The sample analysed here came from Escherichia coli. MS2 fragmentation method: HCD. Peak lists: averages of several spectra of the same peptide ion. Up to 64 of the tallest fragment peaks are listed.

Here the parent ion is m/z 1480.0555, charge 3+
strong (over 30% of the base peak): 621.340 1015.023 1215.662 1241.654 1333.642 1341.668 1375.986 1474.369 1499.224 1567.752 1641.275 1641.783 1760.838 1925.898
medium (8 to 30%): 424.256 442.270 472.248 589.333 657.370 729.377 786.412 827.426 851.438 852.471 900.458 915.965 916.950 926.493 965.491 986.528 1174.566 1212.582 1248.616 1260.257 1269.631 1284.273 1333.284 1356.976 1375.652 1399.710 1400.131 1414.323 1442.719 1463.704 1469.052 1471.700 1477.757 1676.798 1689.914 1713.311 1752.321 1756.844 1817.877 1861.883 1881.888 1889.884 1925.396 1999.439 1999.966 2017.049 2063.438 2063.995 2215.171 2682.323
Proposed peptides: {"SLIGAFAGSNPAAFHAEDGSGYQFLVEMLTDLNSRNPQVASR": 0.90}
Modifications: none
Chemical formula: C194H297N55O63S
Calculated mass: 4437.1448 Da
Bonds covered: 20 of 41
Order not shown by the fragments: S1-I3, G4-A5, G8-S9, P11-A12, G19-S20, G21-L25, M28-L29, T30-D31, L32-N36, P37-R42
Fragment assignments: 657.370 -> y6; 1241.654 -> y11; 621.340 -> y11^2; 729.377 -> y13^2; 851.438 -> y15^2; 915.965 -> y16^2; 965.491 -> y17^2; 1269.631 -> y22^2; 2682.323 -> y24; 1341.668 -> y24^2; 1463.704 -> y26^2; 1499.224 -> y27^2; 1567.752 -> y28^2; 1641.275 -> y29^2; 1676.798 -> y30^2; 1760.838 -> y32^2; 1817.877 -> y33^2; 1889.884 -> y35^2; 1925.396 -> y36^2; 1375.652 -> y39^3; 442.270 -> b5; 589.333 -> b6; 1641.783 -> b17; 1756.844 -> b18; 1752.321 -> y32-17^2; 424.256 -> b5-18; 786.412 -> b9-18; 900.458 -> b10-18; 1474.369 -> precursor-17^3; 1375.986 -> y39^3+i; 1925.898 -> y36^2+i